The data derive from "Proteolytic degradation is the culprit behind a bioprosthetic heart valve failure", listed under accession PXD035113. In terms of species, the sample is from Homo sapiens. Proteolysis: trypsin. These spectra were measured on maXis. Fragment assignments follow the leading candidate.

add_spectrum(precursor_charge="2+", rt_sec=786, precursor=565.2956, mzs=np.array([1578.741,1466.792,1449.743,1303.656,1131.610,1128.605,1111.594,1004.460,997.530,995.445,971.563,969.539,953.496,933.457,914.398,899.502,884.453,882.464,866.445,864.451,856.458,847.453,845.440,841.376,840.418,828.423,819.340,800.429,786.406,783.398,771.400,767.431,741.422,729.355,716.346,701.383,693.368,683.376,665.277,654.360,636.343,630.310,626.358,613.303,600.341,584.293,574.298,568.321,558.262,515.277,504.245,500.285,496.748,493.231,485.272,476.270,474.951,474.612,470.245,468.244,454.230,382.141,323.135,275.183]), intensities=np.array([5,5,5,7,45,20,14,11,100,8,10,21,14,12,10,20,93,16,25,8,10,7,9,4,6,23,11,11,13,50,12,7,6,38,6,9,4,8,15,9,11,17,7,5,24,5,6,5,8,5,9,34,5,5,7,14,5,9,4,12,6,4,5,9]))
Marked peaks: 630.310 [y(6)], 786.406 [y(7)], 899.502 [y(8)], 500.285 [b(4)], 654.360 [b(6)], 783.398 [b(7)], 884.453 [b(8)], 997.530 [b(9)], 882.464 [y(8)-NH3], 636.343 [b(6)-H2O], 866.445 [b(8)-H2O], 856.458 [a(8)], 969.539 [a(9)]
Hits:
* TELRPGETLN (0.99)
Elemental formula: C47H80N14O18
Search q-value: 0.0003
Species: Homo sapiens
Specificity: one end was not made by the enzyme